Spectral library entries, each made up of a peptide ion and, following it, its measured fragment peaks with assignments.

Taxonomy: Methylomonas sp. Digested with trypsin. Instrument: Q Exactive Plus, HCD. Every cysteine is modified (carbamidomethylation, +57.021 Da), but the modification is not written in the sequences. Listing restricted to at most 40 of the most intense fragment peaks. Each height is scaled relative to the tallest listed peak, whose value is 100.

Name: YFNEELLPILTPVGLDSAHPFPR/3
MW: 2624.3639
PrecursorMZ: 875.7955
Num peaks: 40
110.07 14 imm H
120.08 35 imm F
129.10 10
136.08 69 imm Y
143.12 14
169.13 11
181.10 10
183.15 52 int(LP-CO)
185.17 36
211.14 60 int(LP)
213.16 22
215.14 14 int(LT)
216.10 10 int(NE-CO)
243.13 9 int(EL)
244.09 25 int(NE)
268.17 19
272.17 12 y2
278.11 14
283.14 36 a2
311.14 15 b2
324.23 40 int(LLP)
373.14 27 int(NEE)
407.27 17
425.28 23 int(PILT)
486.22 12 int(NEEL)
516.29 34 y4
646.84 29 y12++
653.35 11 y5
697.36 13 y13++
775.44 11
779.36 10
811.42 29 y7
858.98 15 y16++
878.43 11
926.45 13 y8
1096.55 24 y10
1292.68 100 y12
1393.72 26 y13
1506.81 13 y14
1549.86 11
Est. probability: 99%

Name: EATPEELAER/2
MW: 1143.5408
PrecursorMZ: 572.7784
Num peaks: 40
101.07 6
102.06 15 a1
110.07 38
112.05 8
129.10 79
130.09 6
147.11 11
153.10 6
155.08 13
156.08 47
158.09 5 y1-NH3
173.09 32 a2
174.12 11
175.12 43 y1
181.10 7 int(TP-H2O)
183.08 20 b2-H2O
195.09 10
199.11 27 int(TP)
201.09 36 b2
227.10 25 int(PE)
238.12 10
244.17 5
255.15 7
257.16 7
260.20 6
284.12 11 b3-H2O
327.17 7
335.17 7
356.15 21 int(PEE)
375.20 20 y3
422.21 43 y7++
488.28 27 y4
617.33 50 y5
728.35 10 y6-H2O
746.37 47 y6
843.42 100 y7
861.41 6
944.47 9 y8
1032.47 6
1033.48 7
Est. probability: 99%

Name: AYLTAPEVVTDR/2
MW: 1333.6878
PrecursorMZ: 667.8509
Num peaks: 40
101.07 6
110.07 8
113.07 7
120.08 6
129.10 9
136.08 46 imm Y
141.10 6
143.12 8
160.04 9
175.12 56 y1
178.05 36
186.12 7
187.14 12 int(LT-CO)
197.13 14 int(LT-H2O)
207.11 62 a2
210.03 12
215.14 13 int(LT)
226.12 6
227.10 11 int(PE)
235.11 55 b2
262.06 16
268.17 9
271.18 6
282.15 16
326.17 11 int(PEV)
348.19 8 b3
359.03 19
360.19 7
381.21 14
408.22 14 y7++
431.23 11 b4-H2O
490.26 8 y4
529.27 19
530.28 63
589.33 17 y5
718.37 6 y6
815.43 100 y7
886.46 30 y8
987.51 46 y9
1100.60 14 y10
Est. probability: 99%

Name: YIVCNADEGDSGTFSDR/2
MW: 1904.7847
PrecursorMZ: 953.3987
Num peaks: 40
117.10 10
133.04 10 imm C(cam)
136.08 46 imm Y
175.12 33 y1
186.09 3 int(NA)
230.06 4
232.11 6 int(VC-CO)
243.08 5
249.16 100 a2
258.05 3
260.11 18 int(VC)
275.08 15 int(CN)
277.15 74 b2
290.15 4 y2
346.12 12 int(CNA)
374.15 7 int(VCN)
376.22 11 b3
377.18 13 y3
427.23 3
444.12 6
445.19 5 int(VCNA)
461.14 7 int(CNAD)
524.25 11 y4
625.29 5 y5
682.31 12 y6
758.48 11
769.35 52 y7
884.37 9 y8
941.40 39 y9
1052.43 10 y10-H2O
1070.44 33 y10
1167.46 4 y11-H2O
1185.46 37 y11
1238.49 3 y12-H2O
1256.50 26 y12
1353.53 6 y13-NH3
1370.55 26 y13
1513.55 7 y14-NH3
1530.58 26 y14
1629.65 16 y15
Est. probability: 99%